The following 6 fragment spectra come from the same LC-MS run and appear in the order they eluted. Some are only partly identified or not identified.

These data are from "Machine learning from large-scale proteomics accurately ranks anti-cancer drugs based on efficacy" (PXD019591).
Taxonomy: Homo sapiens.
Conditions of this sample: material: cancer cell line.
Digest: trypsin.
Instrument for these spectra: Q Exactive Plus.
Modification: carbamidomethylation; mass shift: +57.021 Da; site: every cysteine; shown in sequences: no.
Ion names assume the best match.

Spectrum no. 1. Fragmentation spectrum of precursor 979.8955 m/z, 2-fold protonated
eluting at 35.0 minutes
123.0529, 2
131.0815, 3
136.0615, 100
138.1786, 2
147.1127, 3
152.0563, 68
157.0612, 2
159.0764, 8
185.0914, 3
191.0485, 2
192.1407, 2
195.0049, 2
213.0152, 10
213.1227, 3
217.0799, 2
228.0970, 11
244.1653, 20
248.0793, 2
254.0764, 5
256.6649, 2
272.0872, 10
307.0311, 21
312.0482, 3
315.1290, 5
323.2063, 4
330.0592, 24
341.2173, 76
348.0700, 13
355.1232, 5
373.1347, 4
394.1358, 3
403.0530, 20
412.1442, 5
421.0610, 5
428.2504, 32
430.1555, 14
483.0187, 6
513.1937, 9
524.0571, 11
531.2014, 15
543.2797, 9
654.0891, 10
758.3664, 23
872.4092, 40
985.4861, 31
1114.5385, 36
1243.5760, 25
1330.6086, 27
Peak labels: 147.1127 = y1+, 244.1653 = y2+, 341.2173 = y3+, 428.2504 = y4+, 543.2797 = y5+, 758.3664 = y7+, 872.4092 = y8+, 985.4861 = y9+, 1114.5385 = y10+, 1243.5760 = y11+, 1330.6086 = y12+, 159.0764 = b2+, 323.2063 = y3-H2O+, 228.0970 = b3-H3PO4+, 315.1290 = b4-H3PO4+, 430.1555 = b5-H3PO4+, 531.2014 = b6-H3PO4+, 131.0815 = a2+, 185.0914 = internal SP, 217.0799 = internal DT
Rank 1: SAS[+79.9663]SDTSEELNSQDSPPK (confidence 50%); alternatively SASS[+79.9663]DTSEELNSQDSPPK (confidence 45%)
Species: Homo sapiens
Observed mass: 1957.776 Da

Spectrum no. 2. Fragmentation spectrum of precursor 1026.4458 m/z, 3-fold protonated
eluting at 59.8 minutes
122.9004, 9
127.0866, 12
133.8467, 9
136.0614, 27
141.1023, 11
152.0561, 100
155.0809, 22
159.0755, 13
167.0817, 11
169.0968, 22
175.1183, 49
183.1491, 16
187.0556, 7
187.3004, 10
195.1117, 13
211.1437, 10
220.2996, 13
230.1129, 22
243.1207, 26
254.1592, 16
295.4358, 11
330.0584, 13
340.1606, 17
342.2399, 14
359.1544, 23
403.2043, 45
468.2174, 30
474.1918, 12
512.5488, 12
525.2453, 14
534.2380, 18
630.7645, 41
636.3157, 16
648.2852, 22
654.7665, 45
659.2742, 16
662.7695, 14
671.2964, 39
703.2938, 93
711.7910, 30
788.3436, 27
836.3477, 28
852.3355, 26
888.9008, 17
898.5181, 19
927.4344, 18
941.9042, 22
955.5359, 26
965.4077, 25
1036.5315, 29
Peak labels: 175.1183 = y1+, 403.2043 = y3+, 534.2380 = y4+, 648.2852 = y5+, 836.3477 = y7+, 654.7665 = y11++, 703.2938 = y12++, 965.4077 = y18++, 671.2964 = y12-CH4SO++, 340.1606 = internal PAGN, 468.2174 = internal PAGNQ
Rank 1: GAINM[+15.9949]GDAFSPAPAGNQGPPPMM[+15.9949]GMNMNNR (confidence 45%); alternatively GAINM[+15.9949]GDAFSPAPAGNQGPPPM[+15.9949]MGMNMNNR (confidence 35%); alternatively GAINM[+15.9949]GDAFSPAPAGNQGPPPMMGM[+15.9949]NMNNR (confidence 10%)
Species: Homo sapiens
Observed mass: 3076.316 Da

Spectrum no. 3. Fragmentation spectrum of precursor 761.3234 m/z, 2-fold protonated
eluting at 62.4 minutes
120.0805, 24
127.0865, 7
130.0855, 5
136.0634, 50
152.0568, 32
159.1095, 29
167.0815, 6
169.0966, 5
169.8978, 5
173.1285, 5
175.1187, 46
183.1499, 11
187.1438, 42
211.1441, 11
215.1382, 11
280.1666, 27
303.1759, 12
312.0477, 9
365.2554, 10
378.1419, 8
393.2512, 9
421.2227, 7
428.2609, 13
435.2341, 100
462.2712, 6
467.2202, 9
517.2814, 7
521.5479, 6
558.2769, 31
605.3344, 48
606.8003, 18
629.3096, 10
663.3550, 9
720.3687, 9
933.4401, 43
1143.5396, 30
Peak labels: 175.1187 = y1+, 435.2341 = y3+, 605.3344 = y5+, 720.3687 = y6+, 211.1441 = b2+, 378.1419 = b3+, 933.4401 = y9-H3PO4+, 467.2202 = y9-H3PO4++, 280.1666 = b3-H3PO4+, 393.2512 = b4-H3PO4+, 183.1499 = a2+
Rank 1: LPS[+79.9663]LSGS[+79.9663]DGIPYR (confidence 50%); alternatively LPS[+79.9663]LS[+79.9663]GSDGIPYR (confidence 50%)
Species: Homo sapiens
Observed mass: 1520.632 Da

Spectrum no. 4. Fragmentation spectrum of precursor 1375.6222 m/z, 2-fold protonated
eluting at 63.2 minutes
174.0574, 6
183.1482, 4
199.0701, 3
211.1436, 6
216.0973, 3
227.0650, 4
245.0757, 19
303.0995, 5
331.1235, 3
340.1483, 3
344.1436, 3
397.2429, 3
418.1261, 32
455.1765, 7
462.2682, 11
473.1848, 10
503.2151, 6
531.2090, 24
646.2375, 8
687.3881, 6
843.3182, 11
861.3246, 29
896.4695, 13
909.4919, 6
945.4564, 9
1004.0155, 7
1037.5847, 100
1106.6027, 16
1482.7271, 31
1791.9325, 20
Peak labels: 462.2682 = y4+, 1037.5847 = y9+, 945.4564 = y17++, 174.0574 = b1+, 303.0995 = b2+, 418.1261 = b3+, 531.2090 = b4+, 646.2375 = b5+, 861.3246 = b7+, 1106.6027 = y10-H3PO4+, 1482.7271 = y14-H3PO4+, 1791.9325 = y17-H3PO4+, 896.4695 = y17-H3PO4++, 1004.0155 = y19-H3PO4++, 843.3182 = b7-H2O+, 503.2151 = a4+, 183.1482 = internal PL-CO, 211.1436 = internal PL, 216.0973 = internal QS, 227.0650 = internal ED-H2O, 245.0757 = internal ED, 331.1235 = internal DQS, 344.1436 = internal DLD, 397.2429 = internal SPLV, 473.1848 = internal EDLD
Rank 1: [+42.0106]-MEDLDQSPLVSSSDS[+79.9663]PPRPQPAFK (confidence 90%)
Species: Homo sapiens
Observed mass: 2749.230 Da

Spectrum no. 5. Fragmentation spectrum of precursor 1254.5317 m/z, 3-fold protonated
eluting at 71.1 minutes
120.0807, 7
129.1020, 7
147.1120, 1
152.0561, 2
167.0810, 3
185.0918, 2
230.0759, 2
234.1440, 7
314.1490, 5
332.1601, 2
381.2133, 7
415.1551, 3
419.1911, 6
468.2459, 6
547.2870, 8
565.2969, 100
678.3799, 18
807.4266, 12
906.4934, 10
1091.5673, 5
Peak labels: 147.1120 = y1+, 234.1440 = y2+, 381.2133 = y3+, 468.2459 = y4+, 565.2969 = y5+, 678.3799 = y6+, 807.4266 = y7+, 906.4934 = y8+, 1091.5673 = y10+, 129.1020 = y1-H2O+, 547.2870 = y5-H2O+, 167.0810 = internal PS-H2O, 185.0918 = internal PS, 230.0759 = internal ND, 314.1490 = internal PSF-H2O, 332.1601 = internal PSF, 415.1551 = internal NDNA, 419.1911 = internal PSFS, 120.0807 = imm F
Rank 1: VEKDYNDLFDGDDMS[+79.9663]NAGDFLNDNAVEIPSFSK (confidence 80%); alternatively VEKDY[+79.9663]NDLFDGDDMSNAGDFLNDNAVEIPSFSK (confidence 10%)
Species: Homo sapiens
Observed mass: 3760.573 Da

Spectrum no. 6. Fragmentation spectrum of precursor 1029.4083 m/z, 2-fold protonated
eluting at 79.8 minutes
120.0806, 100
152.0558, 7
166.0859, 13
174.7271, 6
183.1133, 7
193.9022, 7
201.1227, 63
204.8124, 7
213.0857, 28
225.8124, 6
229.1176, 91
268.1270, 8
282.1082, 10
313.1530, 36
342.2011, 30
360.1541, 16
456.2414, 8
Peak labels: 166.0859 = y1+, 313.1530 = y2+, 229.1176 = b2+, 342.2011 = b3+, 456.2414 = b4+, 201.1227 = a2+, 213.0857 = internal PD, 360.1541 = internal PDF, 120.0806 = imm F
Rank 1: DILNPDSSM[+15.9949]ETS[+79.9663]PDFFF (confidence 70%); alternatively DILNPDSSM[+15.9949]ET[+79.9663]SPDFFF (confidence 5%); alternatively DILNPDSS[+79.9663]M[+15.9949]ETSPDFFF (confidence 5%); alternatively DILNPDS[+79.9663]SM[+15.9949]ETSPDFFF (confidence 5%)
Species: Homo sapiens
Observed mass: 2056.802 Da